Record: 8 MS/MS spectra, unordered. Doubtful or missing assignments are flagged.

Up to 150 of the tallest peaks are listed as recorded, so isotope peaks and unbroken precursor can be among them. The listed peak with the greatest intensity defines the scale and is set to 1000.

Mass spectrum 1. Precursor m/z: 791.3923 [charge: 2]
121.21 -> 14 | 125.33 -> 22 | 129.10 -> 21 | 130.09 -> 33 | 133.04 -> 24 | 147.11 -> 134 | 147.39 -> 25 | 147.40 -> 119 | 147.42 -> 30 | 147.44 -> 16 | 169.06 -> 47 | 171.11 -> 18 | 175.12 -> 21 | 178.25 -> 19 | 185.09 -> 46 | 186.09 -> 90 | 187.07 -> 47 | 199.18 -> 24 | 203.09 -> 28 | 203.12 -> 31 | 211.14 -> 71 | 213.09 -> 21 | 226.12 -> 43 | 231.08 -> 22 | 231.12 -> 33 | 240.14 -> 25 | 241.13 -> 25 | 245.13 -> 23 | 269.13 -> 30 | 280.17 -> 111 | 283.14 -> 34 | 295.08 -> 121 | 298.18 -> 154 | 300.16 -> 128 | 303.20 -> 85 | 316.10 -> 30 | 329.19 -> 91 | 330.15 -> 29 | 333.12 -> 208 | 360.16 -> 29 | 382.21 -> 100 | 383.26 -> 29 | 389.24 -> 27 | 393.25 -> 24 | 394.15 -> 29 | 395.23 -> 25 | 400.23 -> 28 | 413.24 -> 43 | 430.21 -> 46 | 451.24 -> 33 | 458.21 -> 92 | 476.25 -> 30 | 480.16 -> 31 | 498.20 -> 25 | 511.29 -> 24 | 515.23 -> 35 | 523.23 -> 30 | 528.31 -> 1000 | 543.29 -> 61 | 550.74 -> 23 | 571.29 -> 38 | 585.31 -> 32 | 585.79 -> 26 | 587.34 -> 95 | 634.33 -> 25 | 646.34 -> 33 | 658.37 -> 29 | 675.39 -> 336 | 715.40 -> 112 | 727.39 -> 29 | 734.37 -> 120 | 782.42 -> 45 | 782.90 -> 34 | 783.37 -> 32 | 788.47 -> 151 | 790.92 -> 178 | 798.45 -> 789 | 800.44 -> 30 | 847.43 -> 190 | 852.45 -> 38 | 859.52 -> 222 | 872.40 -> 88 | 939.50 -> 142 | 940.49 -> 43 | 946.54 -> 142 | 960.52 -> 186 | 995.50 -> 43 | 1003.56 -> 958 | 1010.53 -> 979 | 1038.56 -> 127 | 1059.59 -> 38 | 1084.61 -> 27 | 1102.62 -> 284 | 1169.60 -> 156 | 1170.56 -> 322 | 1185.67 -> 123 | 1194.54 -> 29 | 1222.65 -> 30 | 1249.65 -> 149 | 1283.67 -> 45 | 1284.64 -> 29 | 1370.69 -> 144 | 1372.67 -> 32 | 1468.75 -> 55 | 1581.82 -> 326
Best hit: GQM[Oxidation]M[Oxidation]VGSALFPQGVK
Confidence: 0.99
Competing matches: none close
Theoretical neutral mass: 1580.7691 Da
Residues the ladder does not order: G1-Q2, P11-Q12, G13-V14
Ions assigned: {"147.11": "y1", "303.20": "y3", "528.31": "y5", "675.39": "y6", "788.47": "y7", "859.52": "y8", "946.54": "y9", "1003.56": "y10", "1102.62": "y11", "1249.65": "y12", "186.09": "b2", "333.12": "b3", "480.16": "b4", "129.10": "y1-H2O", "130.09": "y1-NH3", "511.29": "y5-NH3", "1084.61": "y11-H2O", "1185.67": "y12-CH4SO", "169.06": "b2-NH3", "269.13": "b3-CH4SO", "316.10": "b3-NH3", "515.23": "b5-CH4SO", "283.14": "internal PQG", "382.21": "internal PQGV", "394.15": "internal M[Oxidation]M[Oxidation]V", "430.21": "internal FPQG"}

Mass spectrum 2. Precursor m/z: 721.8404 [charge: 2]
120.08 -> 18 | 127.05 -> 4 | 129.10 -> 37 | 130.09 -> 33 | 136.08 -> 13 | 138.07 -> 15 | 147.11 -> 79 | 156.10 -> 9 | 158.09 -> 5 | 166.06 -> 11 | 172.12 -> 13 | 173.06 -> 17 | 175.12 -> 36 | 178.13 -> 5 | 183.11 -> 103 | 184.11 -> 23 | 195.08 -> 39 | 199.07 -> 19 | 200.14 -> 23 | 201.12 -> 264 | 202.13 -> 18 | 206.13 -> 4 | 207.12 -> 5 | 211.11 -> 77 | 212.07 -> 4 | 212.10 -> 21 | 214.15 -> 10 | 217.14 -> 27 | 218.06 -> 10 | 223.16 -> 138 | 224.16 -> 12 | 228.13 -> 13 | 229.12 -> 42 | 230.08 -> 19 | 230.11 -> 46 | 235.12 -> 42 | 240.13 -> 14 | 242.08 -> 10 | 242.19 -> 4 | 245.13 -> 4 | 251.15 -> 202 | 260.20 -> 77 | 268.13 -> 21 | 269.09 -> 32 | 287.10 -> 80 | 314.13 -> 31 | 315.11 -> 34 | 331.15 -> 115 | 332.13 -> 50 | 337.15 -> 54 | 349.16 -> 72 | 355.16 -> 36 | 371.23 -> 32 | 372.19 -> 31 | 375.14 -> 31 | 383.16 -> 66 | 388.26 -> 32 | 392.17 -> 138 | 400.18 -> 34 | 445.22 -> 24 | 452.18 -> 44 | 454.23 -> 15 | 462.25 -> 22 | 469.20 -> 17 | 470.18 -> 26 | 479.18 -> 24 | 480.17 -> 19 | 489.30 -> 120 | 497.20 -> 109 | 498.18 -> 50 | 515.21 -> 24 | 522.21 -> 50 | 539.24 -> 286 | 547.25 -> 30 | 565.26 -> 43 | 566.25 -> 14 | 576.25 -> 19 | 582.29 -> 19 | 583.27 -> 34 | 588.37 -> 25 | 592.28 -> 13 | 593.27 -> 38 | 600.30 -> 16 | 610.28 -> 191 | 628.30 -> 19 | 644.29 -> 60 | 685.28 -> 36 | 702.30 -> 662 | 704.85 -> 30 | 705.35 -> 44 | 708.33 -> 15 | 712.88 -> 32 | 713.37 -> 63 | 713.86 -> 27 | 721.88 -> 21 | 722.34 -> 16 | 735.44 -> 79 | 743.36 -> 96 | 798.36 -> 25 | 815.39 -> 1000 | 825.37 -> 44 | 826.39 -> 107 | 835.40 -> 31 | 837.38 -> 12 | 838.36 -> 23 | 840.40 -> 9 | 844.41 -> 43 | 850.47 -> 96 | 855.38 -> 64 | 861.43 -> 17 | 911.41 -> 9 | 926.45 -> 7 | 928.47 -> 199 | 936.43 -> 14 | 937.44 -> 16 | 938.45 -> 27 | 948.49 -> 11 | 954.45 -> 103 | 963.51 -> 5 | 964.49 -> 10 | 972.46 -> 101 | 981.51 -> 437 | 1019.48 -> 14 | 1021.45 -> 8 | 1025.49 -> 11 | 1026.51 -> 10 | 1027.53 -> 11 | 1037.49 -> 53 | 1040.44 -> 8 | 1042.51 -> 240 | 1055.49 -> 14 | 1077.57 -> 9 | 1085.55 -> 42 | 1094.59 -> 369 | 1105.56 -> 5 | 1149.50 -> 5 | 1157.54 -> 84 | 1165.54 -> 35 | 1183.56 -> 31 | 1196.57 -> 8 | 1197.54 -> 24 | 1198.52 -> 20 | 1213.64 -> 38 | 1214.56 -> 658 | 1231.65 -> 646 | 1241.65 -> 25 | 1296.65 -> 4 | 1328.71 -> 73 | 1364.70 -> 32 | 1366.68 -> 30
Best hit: EVGDNILYFGC[Carbamidomethyl]R
Confidence: 0.99
Competing matches: none close
Theoretical neutral mass: 1441.6660 Da
Residues the ladder does not order: E1-V2, G10-C11
Ions assigned: {"175.12": "y1", "392.17": "y3", "539.24": "y4", "702.30": "y5", "815.39": "y6", "928.47": "y7", "1042.51": "y8", "1157.54": "y9", "1214.56": "y10", "229.12": "b2", "515.21": "b5", "628.30": "b6", "158.09": "y1-NH3", "375.14": "y3-NH3", "522.21": "y4-NH3", "685.28": "y5-NH3", "798.36": "y6-NH3", "1025.49": "y8-NH3", "1197.54": "y10-NH3", "211.11": "b2-H2O", "268.13": "b3-H2O", "383.16": "b4-H2O", "497.20": "b5-H2O", "498.18": "b5-NH3", "610.28": "b6-H2O", "201.12": "a2", "600.30": "a6", "173.06": "internal GD", "200.14": "internal NI-CO", "218.06": "internal GC[Carbamidomethyl]", "228.13": "internal NI", "230.08": "internal DN", "287.10": "internal GDN", "400.18": "internal GDNI", "120.08": "imm(F)", "136.08": "imm(Y)", "202.13": "a2 iso1"}

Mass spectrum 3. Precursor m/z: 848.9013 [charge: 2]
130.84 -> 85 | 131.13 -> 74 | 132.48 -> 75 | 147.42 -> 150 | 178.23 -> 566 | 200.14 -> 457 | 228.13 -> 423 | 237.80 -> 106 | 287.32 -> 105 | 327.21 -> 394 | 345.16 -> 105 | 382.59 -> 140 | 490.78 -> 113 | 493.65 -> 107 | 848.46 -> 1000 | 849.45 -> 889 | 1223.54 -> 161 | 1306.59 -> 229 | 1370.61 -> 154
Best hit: NIVFSSGAENDM[Oxidation]QIR
Confidence: 0.60
Competing matches: something else, 0.40
Ions assigned: {"1223.54": "y11", "1370.61": "y12", "228.13": "b2", "327.21": "b3", "200.14": "a2"}

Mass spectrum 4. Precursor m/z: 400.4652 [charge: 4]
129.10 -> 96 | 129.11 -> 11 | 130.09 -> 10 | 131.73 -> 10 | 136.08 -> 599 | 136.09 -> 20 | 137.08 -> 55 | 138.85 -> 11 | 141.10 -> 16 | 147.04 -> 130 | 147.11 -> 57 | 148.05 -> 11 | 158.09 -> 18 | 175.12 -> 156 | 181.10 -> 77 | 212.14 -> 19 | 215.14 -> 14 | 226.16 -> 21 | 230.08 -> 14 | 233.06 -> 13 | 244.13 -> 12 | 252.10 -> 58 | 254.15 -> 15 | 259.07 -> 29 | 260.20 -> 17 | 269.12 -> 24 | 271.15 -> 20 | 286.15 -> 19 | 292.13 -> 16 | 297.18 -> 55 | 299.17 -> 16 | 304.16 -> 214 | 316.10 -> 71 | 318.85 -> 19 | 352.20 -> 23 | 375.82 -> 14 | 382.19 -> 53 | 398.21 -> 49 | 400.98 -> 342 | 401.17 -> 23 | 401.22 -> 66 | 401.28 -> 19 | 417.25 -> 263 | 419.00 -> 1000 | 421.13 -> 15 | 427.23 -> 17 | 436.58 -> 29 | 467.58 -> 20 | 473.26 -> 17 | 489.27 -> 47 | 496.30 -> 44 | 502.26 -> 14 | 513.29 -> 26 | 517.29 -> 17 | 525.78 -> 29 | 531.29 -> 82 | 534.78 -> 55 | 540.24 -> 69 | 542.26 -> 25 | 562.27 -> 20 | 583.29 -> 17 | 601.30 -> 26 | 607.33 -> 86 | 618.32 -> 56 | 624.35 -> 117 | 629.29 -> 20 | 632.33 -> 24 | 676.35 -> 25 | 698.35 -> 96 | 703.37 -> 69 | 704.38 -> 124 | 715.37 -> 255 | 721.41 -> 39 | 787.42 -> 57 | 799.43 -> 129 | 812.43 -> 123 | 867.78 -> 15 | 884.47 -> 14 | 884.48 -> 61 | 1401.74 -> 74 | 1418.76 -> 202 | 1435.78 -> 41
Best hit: YQNRPKPPSNLER
Confidence: 0.99
Competing matches: none close
Theoretical neutral mass: 1597.8325 Da
Residues the ladder does not order: P5-K6
Ions assigned: {"175.12": "y1", "304.16": "y2", "417.25": "y3", "531.29": "y4", "618.32": "y5", "715.37": "y6", "812.43": "y7", "299.17": "y10^4", "436.58": "y11^3", "1435.78": "y12", "292.13": "b2", "562.27": "b4", "787.42": "b6", "884.48": "b7", "534.78": "b9^2", "158.09": "y1-NH3", "286.15": "y2-H2O", "601.30": "y5-NH3", "698.35": "y6-NH3", "398.21": "y7-NH3^2", "1418.76": "y12-NH3", "525.78": "b9-H2O^2", "583.29": "b10-NH3^2", "226.16": "internal PK", "271.15": "internal NR", "496.30": "internal NRPK", "136.08": "imm(Y)", "137.08": "imm(Y) iso1"}

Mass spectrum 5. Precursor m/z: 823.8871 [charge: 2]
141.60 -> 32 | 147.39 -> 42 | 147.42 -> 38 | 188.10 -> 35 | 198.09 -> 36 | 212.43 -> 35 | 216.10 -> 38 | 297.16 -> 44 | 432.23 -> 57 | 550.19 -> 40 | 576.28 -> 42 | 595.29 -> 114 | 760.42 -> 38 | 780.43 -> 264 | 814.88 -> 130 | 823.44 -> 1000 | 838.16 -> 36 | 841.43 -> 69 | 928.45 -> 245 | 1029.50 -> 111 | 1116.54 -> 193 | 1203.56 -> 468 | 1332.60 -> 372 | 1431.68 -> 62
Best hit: QSVESSTSFVYQER
Confidence: 0.99
Competing matches: none close
Theoretical neutral mass: 1645.7584 Da
Residues the ladder does not order: Q1-S2, F9-V10, Q12-R14
Ions assigned: {"432.23": "y3", "595.29": "y4", "841.43": "y6", "928.45": "y7", "1029.50": "y8", "1116.54": "y9", "1203.56": "y10", "1332.60": "y11", "1431.68": "y12", "216.10": "b2", "198.09": "b2-H2O", "297.16": "b3-H2O", "188.10": "a2", "814.88": "precursor-H2O^2"}

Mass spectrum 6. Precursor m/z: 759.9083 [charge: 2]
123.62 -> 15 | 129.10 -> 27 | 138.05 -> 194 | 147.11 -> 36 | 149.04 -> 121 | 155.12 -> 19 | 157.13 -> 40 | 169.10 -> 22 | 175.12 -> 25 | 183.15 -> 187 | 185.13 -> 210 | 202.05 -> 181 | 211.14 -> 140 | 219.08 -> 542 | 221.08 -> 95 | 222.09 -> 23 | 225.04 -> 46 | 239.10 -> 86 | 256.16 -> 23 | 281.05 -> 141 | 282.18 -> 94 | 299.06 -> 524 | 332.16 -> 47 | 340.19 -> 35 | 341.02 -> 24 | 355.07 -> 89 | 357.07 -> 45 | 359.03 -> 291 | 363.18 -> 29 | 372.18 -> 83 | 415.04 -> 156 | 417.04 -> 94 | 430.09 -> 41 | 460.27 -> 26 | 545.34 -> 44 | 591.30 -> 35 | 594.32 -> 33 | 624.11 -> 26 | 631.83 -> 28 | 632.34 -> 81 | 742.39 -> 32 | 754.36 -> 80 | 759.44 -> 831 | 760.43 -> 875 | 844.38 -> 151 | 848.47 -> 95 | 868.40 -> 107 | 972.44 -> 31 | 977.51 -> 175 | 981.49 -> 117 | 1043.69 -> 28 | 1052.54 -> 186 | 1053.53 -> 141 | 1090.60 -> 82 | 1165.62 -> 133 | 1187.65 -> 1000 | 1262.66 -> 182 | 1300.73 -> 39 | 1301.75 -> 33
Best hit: AM[Oxidation]IPIESLDSLSVK
Confidence: 0.90
Competing matches: none close
Theoretical neutral mass: 1517.8011 Da
Residues the ladder does not order: A1-M2, S7-V13
Ions assigned: {"147.11": "y1", "848.47": "y8", "977.51": "y9", "1090.60": "y10", "1187.65": "y11", "1300.73": "y12", "219.08": "b2", "332.16": "b3", "129.10": "y1-H2O", "340.19": "internal PIE"}

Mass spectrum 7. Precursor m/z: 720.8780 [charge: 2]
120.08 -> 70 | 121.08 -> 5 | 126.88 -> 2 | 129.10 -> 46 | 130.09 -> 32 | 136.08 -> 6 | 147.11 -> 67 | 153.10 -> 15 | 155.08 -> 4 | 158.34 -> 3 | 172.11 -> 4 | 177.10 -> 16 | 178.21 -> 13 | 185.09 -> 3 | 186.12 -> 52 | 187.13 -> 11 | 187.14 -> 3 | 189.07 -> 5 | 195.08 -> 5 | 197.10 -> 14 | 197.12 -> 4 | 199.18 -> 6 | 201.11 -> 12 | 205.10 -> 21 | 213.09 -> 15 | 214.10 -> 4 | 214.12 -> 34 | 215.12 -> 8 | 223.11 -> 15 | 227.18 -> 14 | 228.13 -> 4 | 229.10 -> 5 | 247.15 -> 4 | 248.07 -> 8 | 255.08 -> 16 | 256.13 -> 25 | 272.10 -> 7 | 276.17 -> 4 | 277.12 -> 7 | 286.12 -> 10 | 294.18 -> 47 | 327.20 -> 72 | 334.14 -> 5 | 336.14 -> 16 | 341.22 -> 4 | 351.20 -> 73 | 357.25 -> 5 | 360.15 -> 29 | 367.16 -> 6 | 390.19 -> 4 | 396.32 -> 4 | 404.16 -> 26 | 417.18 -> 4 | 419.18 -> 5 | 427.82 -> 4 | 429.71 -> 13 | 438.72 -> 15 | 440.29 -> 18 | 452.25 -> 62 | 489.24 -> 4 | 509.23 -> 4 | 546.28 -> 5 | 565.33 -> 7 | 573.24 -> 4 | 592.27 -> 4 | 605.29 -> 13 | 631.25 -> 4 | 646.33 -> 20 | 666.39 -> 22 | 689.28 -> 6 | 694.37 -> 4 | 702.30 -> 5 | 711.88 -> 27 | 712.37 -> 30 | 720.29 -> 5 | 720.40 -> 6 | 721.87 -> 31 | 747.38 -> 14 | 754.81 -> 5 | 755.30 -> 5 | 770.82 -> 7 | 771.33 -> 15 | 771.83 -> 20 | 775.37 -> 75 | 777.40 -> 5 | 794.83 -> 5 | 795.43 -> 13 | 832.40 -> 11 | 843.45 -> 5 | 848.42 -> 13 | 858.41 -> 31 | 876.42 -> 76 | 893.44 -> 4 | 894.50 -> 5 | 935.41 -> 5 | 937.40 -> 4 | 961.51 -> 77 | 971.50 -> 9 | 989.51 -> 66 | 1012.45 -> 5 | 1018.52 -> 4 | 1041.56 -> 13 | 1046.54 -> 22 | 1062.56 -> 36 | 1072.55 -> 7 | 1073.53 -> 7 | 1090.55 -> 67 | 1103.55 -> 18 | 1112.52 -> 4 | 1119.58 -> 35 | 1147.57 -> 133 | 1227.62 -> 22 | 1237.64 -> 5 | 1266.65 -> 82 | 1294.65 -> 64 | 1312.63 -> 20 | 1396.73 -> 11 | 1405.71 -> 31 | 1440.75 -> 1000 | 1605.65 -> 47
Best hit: GRGEFVETLTGFK
Confidence: 0.99
Competing matches: none close
Theoretical neutral mass: 1439.7409 Da
Residues the ladder does not order: G1-R2, G3-E4
Ions assigned: {"147.11": "y1", "294.18": "y2", "351.20": "y3", "452.25": "y4", "565.33": "y5", "666.39": "y6", "795.43": "y7", "894.50": "y8", "1041.56": "y9", "1227.62": "y11", "646.33": "b6", "775.37": "b7", "876.42": "b8", "438.72": "b8^2", "989.51": "b9", "1090.55": "b10", "1147.57": "b11", "1294.65": "b12", "129.10": "y1-H2O", "130.09": "y1-NH3", "276.17": "y2-H2O", "197.10": "b2-NH3", "858.41": "b8-H2O", "429.71": "b8-H2O^2", "971.50": "b9-H2O", "1072.55": "b10-H2O", "1073.53": "b10-NH3", "747.38": "a7", "961.51": "a9", "1062.56": "a10", "1119.58": "a11", "1266.65": "a12", "712.37": "precursor-NH3^2", "1440.75": "precursor", "334.14": "internal GEF", "120.08": "imm(F)", "121.08": "imm(F) iso1"}

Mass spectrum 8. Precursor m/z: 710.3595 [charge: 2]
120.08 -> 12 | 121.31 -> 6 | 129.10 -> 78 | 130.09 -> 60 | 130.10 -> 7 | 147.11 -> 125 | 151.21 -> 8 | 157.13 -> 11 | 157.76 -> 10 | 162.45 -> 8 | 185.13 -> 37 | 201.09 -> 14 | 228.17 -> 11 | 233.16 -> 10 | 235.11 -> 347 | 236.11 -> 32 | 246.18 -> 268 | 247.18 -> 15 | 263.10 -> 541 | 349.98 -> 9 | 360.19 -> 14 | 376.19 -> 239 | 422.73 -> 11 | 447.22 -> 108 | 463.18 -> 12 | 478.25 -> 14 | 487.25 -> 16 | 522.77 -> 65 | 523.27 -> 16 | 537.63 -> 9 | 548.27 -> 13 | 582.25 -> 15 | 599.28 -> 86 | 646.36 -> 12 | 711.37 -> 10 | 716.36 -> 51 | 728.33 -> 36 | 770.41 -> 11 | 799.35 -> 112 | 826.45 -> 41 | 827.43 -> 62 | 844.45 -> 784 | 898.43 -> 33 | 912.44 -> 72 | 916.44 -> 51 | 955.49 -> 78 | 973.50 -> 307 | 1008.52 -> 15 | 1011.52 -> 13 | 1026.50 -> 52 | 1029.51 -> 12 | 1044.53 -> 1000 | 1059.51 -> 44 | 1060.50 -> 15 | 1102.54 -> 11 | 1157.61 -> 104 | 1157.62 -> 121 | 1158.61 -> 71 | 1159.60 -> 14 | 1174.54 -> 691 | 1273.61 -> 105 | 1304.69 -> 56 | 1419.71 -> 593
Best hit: DFIAEPTREDVK
Confidence: 0.99
Competing matches: none close
Theoretical neutral mass: 1418.7042 Da
Residues the ladder does not order: P6-T7, R8-E9
Ions assigned: {"147.11": "y1", "246.18": "y2", "646.36": "y5", "844.45": "y7", "422.73": "y7^2", "973.50": "y8", "487.25": "y8^2", "1044.53": "y9", "522.77": "y9^2", "1157.61": "y10", "1304.69": "y11", "263.10": "b2", "376.19": "b3", "447.22": "b4", "1059.51": "b9", "1174.54": "b10", "1273.61": "b11", "129.10": "y1-H2O", "130.09": "y1-NH3", "228.17": "y2-H2O", "826.45": "y7-H2O", "827.43": "y7-NH3", "955.49": "y8-H2O", "235.11": "a2", "1419.71": "precursor", "157.13": "internal IA-CO", "185.13": "internal IA", "201.09": "internal AE", "599.28": "internal PTRED", "120.08": "imm(F)", "236.11": "a2 iso1", "247.18": "y2 iso1", "1158.61": "y10 iso1"}

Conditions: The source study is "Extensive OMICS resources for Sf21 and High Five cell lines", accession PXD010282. Species listed for the study: Spodoptera frugiperda and Trichoplusia ni. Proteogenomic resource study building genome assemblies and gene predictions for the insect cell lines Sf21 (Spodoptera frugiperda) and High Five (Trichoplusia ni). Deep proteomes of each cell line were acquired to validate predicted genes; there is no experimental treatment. Cleavage enzyme: trypsin. Processing: isotope clusters collapsed and converted to charge 1; other peaks left as measured.